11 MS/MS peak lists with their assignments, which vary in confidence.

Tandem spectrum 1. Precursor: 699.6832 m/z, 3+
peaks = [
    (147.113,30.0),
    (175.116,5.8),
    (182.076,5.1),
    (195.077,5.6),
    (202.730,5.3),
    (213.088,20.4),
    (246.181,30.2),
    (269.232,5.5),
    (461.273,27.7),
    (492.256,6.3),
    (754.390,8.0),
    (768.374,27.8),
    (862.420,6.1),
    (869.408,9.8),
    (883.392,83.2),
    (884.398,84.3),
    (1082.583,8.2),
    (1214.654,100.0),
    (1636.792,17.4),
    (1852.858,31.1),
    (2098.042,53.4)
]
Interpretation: RFSVYDDPVRASQDSQVK
Estimated probability: 90%
Modifications: none
Share of listed intensity explained: 75%
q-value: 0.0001
Peak assignments:
mz,ion
147.113,y1+
246.181,y2+
461.273,y4+
862.420,y8+
1214.654,y11+
768.374,b6+
883.392,b7+
1636.792,b14+
213.088,int(DP)
884.398,b7+ M+1

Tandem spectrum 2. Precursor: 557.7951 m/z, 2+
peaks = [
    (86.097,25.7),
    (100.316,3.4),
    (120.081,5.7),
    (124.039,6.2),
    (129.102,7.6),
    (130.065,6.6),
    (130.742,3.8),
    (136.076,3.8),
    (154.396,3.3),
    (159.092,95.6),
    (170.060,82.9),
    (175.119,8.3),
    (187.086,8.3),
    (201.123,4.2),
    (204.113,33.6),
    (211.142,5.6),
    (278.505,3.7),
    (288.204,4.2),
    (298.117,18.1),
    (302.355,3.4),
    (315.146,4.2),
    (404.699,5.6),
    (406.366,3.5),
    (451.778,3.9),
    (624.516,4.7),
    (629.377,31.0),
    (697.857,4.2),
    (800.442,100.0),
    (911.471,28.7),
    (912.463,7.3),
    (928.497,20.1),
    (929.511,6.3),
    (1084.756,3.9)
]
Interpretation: WQGNPLMLR
Estimated probability: 99%
Modifications: none
Share of listed intensity explained: 61%
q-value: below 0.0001
Peak assignments:
mz,ion
175.119,y1+
288.204,y2+
629.377,y5+
800.442,y7+
928.497,y8+
315.146,b2+
911.471,y8-NH3+
298.117,b2-NH3+
211.142,int(PL)
86.097,imm L/I
159.092,imm W

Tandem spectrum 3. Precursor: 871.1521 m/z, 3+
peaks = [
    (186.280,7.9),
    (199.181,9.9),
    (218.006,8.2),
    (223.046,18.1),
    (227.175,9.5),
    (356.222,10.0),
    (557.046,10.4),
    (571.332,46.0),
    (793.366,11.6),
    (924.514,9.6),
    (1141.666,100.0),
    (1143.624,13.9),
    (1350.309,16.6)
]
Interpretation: LLEIFGDDNVQIIPGISSIQVAAAK
Estimated probability: 60%
Peak assignments:
mz,ion
1141.666,y12+
571.332,y12++
227.175,b2+
356.222,b3+
199.181,a2+

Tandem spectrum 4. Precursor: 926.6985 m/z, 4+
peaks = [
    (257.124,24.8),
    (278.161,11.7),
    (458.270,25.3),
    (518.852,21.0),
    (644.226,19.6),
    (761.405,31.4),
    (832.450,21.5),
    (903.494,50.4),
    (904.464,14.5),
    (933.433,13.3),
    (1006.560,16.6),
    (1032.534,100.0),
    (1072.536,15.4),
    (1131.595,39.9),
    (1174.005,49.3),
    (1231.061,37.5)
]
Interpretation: LRTSPPAFSDFDDFMKTDC(cam)DIIVEAASQEAAKK
Estimated probability: 90%
Modifications: carbamidomethylation on C19
Share of listed intensity explained: 70%
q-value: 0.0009
Peak assignments:
mz,ion
761.405,y7+
832.450,y8+
903.494,y9+
1032.534,y10+
1131.595,y11+
458.270,b4+
278.161,b5++
1072.536,b10+
1174.005,b20++

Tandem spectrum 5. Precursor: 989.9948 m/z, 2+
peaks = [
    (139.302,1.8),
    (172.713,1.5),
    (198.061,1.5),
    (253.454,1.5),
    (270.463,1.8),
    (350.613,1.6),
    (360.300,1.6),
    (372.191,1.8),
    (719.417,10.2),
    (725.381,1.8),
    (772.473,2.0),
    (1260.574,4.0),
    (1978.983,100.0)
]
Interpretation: TVVDDAGTRTEDFGIVQR
Estimated probability: 60%
Peak assignments:
mz,ion
719.417,y6+
725.381,y13++
1260.574,b12+
1978.983,parent+

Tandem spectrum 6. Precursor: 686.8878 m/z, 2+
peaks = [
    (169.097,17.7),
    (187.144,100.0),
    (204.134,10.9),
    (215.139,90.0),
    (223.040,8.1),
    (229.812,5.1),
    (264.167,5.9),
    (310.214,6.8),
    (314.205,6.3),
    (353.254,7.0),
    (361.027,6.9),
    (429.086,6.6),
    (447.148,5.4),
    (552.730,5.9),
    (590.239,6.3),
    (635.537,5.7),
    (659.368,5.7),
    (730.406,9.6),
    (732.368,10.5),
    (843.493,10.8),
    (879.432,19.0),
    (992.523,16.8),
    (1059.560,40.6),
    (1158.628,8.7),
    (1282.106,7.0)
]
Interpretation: TLVSELAQDVLGK
Estimated probability: 99%
Modifications: none
Share of listed intensity explained: 67%
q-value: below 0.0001
Peak assignments:
mz,ion
204.134,y2+
659.368,y6+
730.406,y7+
843.493,y8+
1059.560,y10+
1158.628,y11+
215.139,b2+
314.205,b3+
187.144,a2+

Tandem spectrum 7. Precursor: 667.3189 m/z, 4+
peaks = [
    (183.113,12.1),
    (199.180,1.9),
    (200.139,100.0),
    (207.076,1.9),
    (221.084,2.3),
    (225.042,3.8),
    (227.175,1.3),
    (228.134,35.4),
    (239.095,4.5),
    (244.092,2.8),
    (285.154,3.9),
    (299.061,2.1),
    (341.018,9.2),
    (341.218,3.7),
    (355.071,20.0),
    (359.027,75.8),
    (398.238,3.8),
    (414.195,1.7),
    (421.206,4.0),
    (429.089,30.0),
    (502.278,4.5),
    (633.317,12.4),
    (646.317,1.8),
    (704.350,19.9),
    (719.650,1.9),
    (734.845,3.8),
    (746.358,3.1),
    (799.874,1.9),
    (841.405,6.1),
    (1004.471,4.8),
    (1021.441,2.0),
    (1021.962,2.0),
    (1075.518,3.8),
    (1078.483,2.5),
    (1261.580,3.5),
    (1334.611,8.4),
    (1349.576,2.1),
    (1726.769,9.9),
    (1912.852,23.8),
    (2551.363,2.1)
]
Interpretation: NILGINEWEEAHNAAYHAMQAAGR
Estimated probability: 99%
Modifications: none
Share of listed intensity explained: 57%
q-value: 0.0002
Peak assignments:
mz,ion
502.278,y5+
633.317,y6+
704.350,y7+
841.405,y8+
421.206,y8++
1004.471,y9+
1075.518,y10+
734.845,y14++
1726.769,y16+
1912.852,y17+
1021.441,y18++
1078.483,y19++
228.134,b2+
341.218,b3+
398.238,b4+
200.139,a2+
199.180,int(IL-CO)
227.175,int(IL)
244.092,int(NE)
285.154,int(GIN)
414.195,int(GINE)

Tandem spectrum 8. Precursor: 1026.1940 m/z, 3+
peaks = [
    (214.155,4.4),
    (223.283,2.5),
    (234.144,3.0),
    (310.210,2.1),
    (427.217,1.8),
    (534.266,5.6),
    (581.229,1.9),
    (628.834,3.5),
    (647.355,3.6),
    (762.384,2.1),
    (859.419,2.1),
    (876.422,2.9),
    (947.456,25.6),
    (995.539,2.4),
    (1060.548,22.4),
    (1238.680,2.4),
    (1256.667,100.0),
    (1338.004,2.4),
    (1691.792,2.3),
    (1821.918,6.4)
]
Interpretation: QLGPPLKLYDYMAC(cam)GLPVIANDIGGWSK
Estimated probability: 90%
Modifications: carbamidomethylation on C14
Share of listed intensity explained: 88%
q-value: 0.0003
Peak assignments:
mz,ion
234.144,y2+
534.266,y5+
647.355,y6+
762.384,y7+
876.422,y8+
947.456,y9+
1060.548,y10+
1256.667,y12+
628.834,y12++
214.155,a2+
310.210,int(LPV)

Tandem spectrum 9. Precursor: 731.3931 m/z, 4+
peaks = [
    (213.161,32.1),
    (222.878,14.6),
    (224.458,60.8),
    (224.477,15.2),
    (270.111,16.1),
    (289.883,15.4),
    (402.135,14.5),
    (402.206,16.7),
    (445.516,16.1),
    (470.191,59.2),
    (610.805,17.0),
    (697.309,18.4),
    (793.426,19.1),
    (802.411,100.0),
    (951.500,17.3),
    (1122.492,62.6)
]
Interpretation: VLPADADINIDSIVEGLKGSIPQGMELK
Estimated probability: 60%
Peak assignments:
mz,ion
802.411,y7+
793.426,y15++
213.161,b2+
470.191,int(PADAD)

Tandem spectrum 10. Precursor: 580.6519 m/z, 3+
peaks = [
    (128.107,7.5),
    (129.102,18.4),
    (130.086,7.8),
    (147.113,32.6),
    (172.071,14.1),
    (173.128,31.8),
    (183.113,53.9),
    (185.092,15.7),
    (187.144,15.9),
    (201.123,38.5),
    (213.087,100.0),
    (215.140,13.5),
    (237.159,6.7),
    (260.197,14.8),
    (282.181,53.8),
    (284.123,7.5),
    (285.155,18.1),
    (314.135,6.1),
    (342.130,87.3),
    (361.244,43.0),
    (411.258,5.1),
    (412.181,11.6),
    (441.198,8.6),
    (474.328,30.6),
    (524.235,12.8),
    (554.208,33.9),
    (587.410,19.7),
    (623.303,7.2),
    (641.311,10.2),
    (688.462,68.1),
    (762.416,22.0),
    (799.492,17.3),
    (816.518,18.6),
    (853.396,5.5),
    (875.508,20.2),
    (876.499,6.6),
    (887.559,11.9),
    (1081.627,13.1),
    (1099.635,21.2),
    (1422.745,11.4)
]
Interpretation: VTVPDEPDAQTLLTLK
Estimated probability: 99%
Modifications: none
Share of listed intensity explained: 87%
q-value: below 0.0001
Peak assignments:
mz,ion
147.113,y1+
260.197,y2+
361.244,y3+
474.328,y4+
587.410,y5+
688.462,y6+
816.518,y7+
887.559,y8+
1099.635,y10+
201.123,b2+
641.311,b6+
853.396,b8+
129.102,y1-H2O+
130.086,y1-NH3+
799.492,y7-NH3+
1081.627,y10-H2O+
1422.745,y13-H2O+
183.113,b2-H2O+
282.181,b3-H2O+
623.303,b6-H2O+
173.128,a2+
185.092,int(PD-CO)
187.144,int(TL-CO)
213.087,int(PD)
215.140,int(TL)
284.123,int(PDA)
342.130,int(PDE)
412.181,int(PDAQ)
441.198,int(VPDE)
554.208,int(PDEPD)

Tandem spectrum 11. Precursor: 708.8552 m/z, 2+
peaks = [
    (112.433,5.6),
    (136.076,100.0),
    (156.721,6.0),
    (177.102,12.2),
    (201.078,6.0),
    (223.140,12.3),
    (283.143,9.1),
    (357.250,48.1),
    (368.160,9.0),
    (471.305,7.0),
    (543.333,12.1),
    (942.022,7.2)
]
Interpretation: GFYFIMDWPLK
Estimated probability: 90%
Modifications: none
Share of listed intensity explained: 77%
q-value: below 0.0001
Peak assignments:
mz,ion
357.250,y3+
543.333,y4+
368.160,b3+
177.102,a2+
136.076,imm Y

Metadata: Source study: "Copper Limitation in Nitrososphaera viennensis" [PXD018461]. Organism(s): Nitrososphaera viennensis EN76. The protease here was trypsin. Data acquired on Q Exactive Plus. Charge deconvolution was applied to those fragments whose charge was readable.